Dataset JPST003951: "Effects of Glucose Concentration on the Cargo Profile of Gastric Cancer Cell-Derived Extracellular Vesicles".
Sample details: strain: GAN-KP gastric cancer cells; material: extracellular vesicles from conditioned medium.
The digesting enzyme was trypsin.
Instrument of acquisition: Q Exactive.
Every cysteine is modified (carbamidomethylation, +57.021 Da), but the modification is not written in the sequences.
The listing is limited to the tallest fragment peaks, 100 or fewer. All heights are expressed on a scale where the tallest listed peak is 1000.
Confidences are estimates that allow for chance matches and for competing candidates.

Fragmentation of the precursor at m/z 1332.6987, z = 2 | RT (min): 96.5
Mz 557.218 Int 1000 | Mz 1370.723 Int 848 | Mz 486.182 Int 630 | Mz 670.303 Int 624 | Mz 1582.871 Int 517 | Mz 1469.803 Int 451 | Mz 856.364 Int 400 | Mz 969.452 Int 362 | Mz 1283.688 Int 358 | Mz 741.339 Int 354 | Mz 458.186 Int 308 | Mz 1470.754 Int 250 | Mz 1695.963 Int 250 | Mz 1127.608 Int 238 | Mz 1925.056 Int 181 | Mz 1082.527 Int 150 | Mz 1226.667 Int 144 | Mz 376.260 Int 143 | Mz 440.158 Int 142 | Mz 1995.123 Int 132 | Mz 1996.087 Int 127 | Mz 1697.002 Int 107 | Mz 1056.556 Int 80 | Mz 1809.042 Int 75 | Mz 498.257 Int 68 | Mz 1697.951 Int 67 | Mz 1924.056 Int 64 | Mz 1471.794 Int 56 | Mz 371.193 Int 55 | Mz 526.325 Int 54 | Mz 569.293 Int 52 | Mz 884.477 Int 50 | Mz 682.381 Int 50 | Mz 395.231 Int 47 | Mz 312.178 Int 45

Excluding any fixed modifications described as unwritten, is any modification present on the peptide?
Yes. Modification list: cyclisation to pyroglutamate on the N-terminus.

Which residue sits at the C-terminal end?
R, that is, arginine.

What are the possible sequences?
[-17.0265]-QMGWALADLLLVSGVATATTLAWHR (0.99)

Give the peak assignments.
y2 (312.178), y3 (498.257), y4 (569.293), y5 (682.381), y7 (884.477), y9 (1056.556), y10 (1127.608), y11 (1226.667), y12 (1283.688), y13 (1370.723), y14 (1469.803), y15 (1582.871), y16 (1695.963), y17 (1809.042), y18 (1924.056), y19 (1995.123), b4 (486.182), b5 (557.218), b6 (670.303), b7 (741.339), b8 (856.364), b9 (969.452), b10 (1082.527), a4 (458.186), ALAD internal (371.193)

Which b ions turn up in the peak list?
b4, b5, b6, b7, b8, b9 and b10.

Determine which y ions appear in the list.
y2, y3, y4, y5, y7, y9, y10, y11, y12, y13, y14, y15, y16, y17, y18 and y19.

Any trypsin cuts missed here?
No.